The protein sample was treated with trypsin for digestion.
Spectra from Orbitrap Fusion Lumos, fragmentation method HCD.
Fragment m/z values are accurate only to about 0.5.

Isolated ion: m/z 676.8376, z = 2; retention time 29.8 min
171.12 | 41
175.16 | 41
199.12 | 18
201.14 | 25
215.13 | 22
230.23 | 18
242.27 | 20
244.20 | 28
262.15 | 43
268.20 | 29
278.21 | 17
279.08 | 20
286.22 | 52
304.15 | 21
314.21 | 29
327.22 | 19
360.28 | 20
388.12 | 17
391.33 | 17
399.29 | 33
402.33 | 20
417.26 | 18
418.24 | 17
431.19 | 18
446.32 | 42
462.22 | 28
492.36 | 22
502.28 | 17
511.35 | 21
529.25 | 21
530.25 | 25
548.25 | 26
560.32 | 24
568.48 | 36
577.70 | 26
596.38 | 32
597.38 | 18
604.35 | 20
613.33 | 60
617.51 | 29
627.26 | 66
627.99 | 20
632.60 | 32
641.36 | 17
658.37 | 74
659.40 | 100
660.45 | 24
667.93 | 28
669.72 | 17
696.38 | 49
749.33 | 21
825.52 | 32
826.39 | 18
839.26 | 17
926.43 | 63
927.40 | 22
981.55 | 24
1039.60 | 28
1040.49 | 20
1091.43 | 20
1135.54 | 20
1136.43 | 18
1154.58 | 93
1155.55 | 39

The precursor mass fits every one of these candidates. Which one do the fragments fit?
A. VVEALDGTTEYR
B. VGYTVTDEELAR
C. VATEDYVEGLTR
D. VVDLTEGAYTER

D - VVDLTEGAYTER. The matched b and y ions number 8 for A, 4 for B, 4 for C and 12 for D.

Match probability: 99%
Peak labels: 175.16 y1 +R; 304.15 y2 +E; 568.48 y4 +YT; 696.38 y6 +GA; 825.52 y7 +E; 926.43 y8 +T; 1039.60 y9 +L; 1154.58 y10 +D; 627.26 y11++ +V; 199.12 b2 +VV; 314.21 b3 +D; 171.12 a2; 286.22 a3; 399.29 a4; 511.35 b5-NH3 or y9-H2O++; 667.93 precursor-H2O++; 826.39 y7 isotope; 927.40 y8 isotope; 1040.49 y9 isotope; 1155.55 y10 isotope